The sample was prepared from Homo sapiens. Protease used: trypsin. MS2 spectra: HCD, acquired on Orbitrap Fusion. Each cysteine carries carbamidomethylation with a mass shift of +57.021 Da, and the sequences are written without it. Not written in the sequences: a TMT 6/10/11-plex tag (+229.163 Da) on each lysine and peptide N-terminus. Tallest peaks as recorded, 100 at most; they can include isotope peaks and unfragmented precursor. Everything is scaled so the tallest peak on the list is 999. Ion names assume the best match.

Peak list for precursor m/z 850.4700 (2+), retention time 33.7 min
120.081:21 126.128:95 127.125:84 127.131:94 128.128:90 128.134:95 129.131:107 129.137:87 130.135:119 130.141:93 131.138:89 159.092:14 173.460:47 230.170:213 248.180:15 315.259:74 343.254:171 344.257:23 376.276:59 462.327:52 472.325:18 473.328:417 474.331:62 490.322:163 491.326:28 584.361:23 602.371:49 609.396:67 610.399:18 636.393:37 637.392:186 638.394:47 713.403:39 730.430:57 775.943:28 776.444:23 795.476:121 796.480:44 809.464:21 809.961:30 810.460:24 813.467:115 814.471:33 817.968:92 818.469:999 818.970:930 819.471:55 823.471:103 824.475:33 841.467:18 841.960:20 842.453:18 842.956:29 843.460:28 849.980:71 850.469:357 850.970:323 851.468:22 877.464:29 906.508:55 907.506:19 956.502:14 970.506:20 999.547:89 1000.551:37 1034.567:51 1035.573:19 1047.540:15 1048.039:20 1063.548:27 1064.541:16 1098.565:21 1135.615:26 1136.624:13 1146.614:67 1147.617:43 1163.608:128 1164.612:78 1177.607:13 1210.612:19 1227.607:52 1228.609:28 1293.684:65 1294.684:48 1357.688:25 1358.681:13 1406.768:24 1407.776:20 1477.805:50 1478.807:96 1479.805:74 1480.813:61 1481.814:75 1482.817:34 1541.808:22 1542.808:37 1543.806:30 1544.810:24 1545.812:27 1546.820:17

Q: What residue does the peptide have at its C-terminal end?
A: Lysine (K)

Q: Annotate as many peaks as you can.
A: 376.276 = y1+, 473.328 = y2+, 602.371 = y3+, 730.430 = y4+, 877.464 = y5+, 1063.548 = y6+, 1210.612 = y7+, 1357.688 = y8+, 343.254 = b1+, 490.322 = b2+, 637.392 = b3+, 823.471 = b4+, 970.506 = b5+, 1098.565 = b6+, 1227.607 = b7+, 584.361 = y3-H2O+, 713.403 = y4-NH3+, 813.467 = y5-CH4SO+, 999.547 = y6-CH4SO+, 1146.614 = y7-CH4SO+, 1293.684 = y8-CH4SO+, 906.508 = b5-CH4SO+, 1034.567 = b6-CH4SO+, 1163.608 = b7-CH4SO+, 315.259 = a1+, 462.327 = a2+, 609.396 = a3+, 795.476 = a4+, 818.469 = p-CH4SO++, 841.467 = p-H2O++, 841.960 = p-NH3++, 850.469 = p++, 120.081 = immonium F, 159.092 = immonium W, 230.170 = tag ion, 126.128 = tag reporter, 127.125 = tag reporter, 127.131 = tag reporter, 128.128 = tag reporter, 128.134 = tag reporter, 129.131 = tag reporter, 129.137 = tag reporter, 130.135 = tag reporter, 130.141 = tag reporter, 131.138 = tag reporter, 344.257 = b1+ isotope, 474.331 = y2+ isotope, 491.326 = b2+ isotope, 610.399 = a3+ isotope, 638.394 = b3+ isotope, 796.480 = a4+ isotope, 814.471 = y5-CH4SO+ isotope, 818.970 = p-CH4SO++ isotope, 819.471 = p-CH4SO++ 2nd isotope, 824.475 = b4+ isotope, 850.970 = p++ isotope, 851.468 = p++ 2nd isotope, 907.506 = b5-CH4SO+ isotope, 1000.551 = y6-CH4SO+ isotope, 1035.573 = b6-CH4SO+ isotope, 1147.617 = y7-CH4SO+ isotope, 1164.612 = b7-CH4SO+ isotope, 1228.609 = b7+ isotope, 1294.684 = y8-CH4SO+ isotope, 1358.681 = y8+ isotope

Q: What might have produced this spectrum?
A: LFFWM[Oxidation]QEPK (very high, 99%)

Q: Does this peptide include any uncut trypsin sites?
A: None.

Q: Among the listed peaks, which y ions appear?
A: y1, y2, y3, y4, y5, y6, y7 and y8.

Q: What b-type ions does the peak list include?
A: b1, b2, b3, b4, b5, b6 and b7.